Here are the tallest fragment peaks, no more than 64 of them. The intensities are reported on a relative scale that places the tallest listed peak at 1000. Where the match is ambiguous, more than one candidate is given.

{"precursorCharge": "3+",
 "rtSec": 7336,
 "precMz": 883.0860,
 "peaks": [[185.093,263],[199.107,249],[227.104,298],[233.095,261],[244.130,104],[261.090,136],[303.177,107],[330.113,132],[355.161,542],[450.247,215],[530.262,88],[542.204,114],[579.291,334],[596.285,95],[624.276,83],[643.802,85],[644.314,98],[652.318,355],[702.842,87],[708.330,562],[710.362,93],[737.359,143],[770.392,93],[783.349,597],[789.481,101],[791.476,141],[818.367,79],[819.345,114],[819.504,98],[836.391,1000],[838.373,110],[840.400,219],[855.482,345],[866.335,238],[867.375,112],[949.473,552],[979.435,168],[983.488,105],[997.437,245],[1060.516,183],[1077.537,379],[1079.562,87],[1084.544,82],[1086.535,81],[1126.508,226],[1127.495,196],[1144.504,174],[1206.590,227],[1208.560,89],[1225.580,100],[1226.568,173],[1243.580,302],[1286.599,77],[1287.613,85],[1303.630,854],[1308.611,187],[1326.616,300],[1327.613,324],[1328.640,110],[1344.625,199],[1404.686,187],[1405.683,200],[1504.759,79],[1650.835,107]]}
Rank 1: EMSLNDGHLFVTPEQIQEEFQR (99%)
Modifications: none
Monoisotopic mass: 2646.2384 Da
Precursor mass error: -0.8 ppm
From protein: Threonine--tRNA ligase (thrS, Q04JD7)
Location: 380-401
Precursor neutral mass: 2646.236 Da
Identified fragments: int(TP) (199.11), int(PE) (227.10), a2 (233.10), b2 (261.09), y2 (303.18), b3-H2O (330.11), int(PEQ) (355.16), y3 (450.25), y8-H2O++ (530.26), y4 (579.29), y10-NH3++ (643.80), y10++ (652.32), y11++ (702.84), y5 (708.33), y6-H2O (818.37), y6 (836.39), b8-H2O (866.34), y7 (949.47), b9-H2O (979.44), b9 (997.44), y8-NH3 (1060.52), y8 (1077.54), b10-H2O (1126.51), b10-NH3 (1127.50), b10 (1144.50), y9 (1206.59), b11-H2O (1225.58), b11-NH3 (1226.57), b11 (1243.58), y10-NH3 (1286.60), y10-NH3 isotope (1287.61), y10 (1303.63), b12-H2O (1326.62), b12-NH3 (1327.61), b12 (1344.63), y11 (1404.69), y11 isotope (1405.68), y13 (1650.84)

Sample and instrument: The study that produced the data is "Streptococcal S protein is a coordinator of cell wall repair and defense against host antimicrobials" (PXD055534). The sample derives from Streptococcus pneumoniae D39. Recorded for this sample: strain: D39; material: cell lysate; medium: C+Y medium; time: exponential phase (OD600 0.2); extract: GFP-Trap pull-down. The peptides result from digestion with trypsin. Acquisition instrument: Orbitrap Exploris 480.